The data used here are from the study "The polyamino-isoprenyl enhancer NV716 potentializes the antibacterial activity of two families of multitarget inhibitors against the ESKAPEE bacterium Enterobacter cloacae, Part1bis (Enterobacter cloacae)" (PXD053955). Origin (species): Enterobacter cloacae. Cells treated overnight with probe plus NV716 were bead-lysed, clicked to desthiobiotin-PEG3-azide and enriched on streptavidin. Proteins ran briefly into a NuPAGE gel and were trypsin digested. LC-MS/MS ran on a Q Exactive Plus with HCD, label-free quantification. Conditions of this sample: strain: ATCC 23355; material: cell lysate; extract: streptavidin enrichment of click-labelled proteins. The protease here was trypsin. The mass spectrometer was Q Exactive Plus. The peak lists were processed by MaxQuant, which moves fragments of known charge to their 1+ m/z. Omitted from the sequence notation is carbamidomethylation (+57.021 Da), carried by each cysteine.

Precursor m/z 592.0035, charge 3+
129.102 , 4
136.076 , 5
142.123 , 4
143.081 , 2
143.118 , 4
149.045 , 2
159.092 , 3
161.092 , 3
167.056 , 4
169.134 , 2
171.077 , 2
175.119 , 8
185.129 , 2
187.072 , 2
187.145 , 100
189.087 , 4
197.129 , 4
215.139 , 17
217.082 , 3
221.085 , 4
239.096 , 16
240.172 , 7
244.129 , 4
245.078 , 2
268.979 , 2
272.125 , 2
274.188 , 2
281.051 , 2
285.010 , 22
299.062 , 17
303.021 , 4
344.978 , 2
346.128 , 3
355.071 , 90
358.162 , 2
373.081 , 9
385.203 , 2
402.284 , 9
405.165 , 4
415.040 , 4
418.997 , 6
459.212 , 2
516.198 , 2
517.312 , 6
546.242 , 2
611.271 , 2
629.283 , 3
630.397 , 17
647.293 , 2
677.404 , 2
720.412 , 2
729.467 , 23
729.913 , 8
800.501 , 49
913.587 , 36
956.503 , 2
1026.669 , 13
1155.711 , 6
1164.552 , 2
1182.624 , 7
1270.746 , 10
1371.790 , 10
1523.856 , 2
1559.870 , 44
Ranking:
  TITSTDELLAVLDKVR 99%
PTMs: none | Elemental formula: C77H136N20O27 | Error: +0.2 ppm | Explained intensity: 62% | Cleavages seen: 14 of 15 | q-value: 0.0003 | Taxon: Enterobacter cloacae | Measured neutral mass: 1772.989 Da | Residues the ladder does not order: T1-I2
Fragment ions: int. TS-CO at 161.092, int. TS-H2O at 171.077, y1 at 175.119, int. LA at 185.129, a2 at 187.145, int. TS at 189.087, b2-H2O at 197.129, b2 at 215.139, int. TD at 217.082, int. DK at 244.129, int. DE at 245.078, y2 at 274.188, int. TDE at 346.128, int. DEL at 358.162, y3 at 402.284, int. TSTD at 405.165, int. TDEL at 459.212, y4 at 517.312, y5 at 630.397, y6 at 729.467, y13++ at 729.913, y7 at 800.501, y8 at 913.587, b9-H2O at 956.503, y9 at 1026.669, y10 at 1155.711, y11 at 1270.746, y12 at 1371.790, y14 at 1559.870